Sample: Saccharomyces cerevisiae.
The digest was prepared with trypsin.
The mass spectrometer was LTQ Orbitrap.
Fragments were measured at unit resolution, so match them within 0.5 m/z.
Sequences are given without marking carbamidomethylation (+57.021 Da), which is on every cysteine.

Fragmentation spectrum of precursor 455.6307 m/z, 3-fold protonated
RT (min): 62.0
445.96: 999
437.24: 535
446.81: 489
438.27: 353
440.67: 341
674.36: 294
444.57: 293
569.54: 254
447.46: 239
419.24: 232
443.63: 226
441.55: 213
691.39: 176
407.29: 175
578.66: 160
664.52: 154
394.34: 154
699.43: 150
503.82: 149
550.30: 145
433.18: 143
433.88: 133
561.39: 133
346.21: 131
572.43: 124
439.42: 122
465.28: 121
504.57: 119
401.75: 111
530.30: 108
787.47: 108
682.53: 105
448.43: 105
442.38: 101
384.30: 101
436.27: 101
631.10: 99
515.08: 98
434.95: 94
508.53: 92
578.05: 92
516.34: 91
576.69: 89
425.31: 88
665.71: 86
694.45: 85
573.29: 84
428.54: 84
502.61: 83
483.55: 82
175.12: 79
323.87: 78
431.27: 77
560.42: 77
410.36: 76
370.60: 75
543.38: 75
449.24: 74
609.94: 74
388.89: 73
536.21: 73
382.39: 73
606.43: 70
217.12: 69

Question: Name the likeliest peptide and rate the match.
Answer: NIHPVIIIQALK(+6.02)
ID confidence: 0.99

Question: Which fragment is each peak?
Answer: 674.36 = b6 | 569.54 = y10(2+) | 691.39 = y6 | 550.30 = b10(2+) | 561.39 = b5 or y5-17 | 346.21 = y6(2+) | 465.28 = y4 | 787.47 = b7 | 515.08 = b9(2+) | 543.38 = b5-18

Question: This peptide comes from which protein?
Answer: T-complex protein 1 subunit gamma (CCT3, P39077), residues 115 to 126.

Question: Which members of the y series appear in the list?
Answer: y4, y6 and y10.

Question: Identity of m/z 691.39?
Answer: Ion: y6. m/z: 691.39. Corresponds to the last 6 residues (IIQALK), charge 1+.

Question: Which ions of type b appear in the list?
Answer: b6, b7, b9 and b10.